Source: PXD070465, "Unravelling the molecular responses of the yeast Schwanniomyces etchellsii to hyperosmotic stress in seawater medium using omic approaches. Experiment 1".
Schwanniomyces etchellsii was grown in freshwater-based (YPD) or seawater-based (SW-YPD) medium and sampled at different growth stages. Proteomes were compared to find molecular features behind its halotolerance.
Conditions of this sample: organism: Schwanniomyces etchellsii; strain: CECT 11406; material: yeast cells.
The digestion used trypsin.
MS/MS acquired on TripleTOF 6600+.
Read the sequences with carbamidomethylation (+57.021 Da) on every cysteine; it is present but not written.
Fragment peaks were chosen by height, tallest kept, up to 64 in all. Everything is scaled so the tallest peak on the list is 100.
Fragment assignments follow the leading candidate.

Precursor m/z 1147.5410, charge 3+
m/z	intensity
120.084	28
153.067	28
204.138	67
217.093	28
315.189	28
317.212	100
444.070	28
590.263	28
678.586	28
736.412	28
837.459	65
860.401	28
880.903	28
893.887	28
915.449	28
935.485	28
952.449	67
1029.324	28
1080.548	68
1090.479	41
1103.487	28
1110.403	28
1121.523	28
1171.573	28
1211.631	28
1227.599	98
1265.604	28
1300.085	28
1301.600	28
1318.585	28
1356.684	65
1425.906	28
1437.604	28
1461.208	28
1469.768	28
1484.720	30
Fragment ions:
120.084 imm F
204.138 y2
317.212 y3
736.412 y7
837.459 y8
893.887 b16^2
1080.548 y10
1227.599 y11
1318.585 b12
Sequences that fit:
- EFGSTPEKPEDTPLEELADQFQDTFSGQLGK	90%
PTMs: none; Chemical formula: C151H226N36O56; Theoretical neutral mass: 3439.5943 Da; Precursor mass error: +2.0 ppm; Explained intensity: 37%; Bonds covered: 8 of 30; Order not shown by the fragments: E1-T12, P13-E16, L17-Q20, Q22-D23, F25-Q28, G30-K31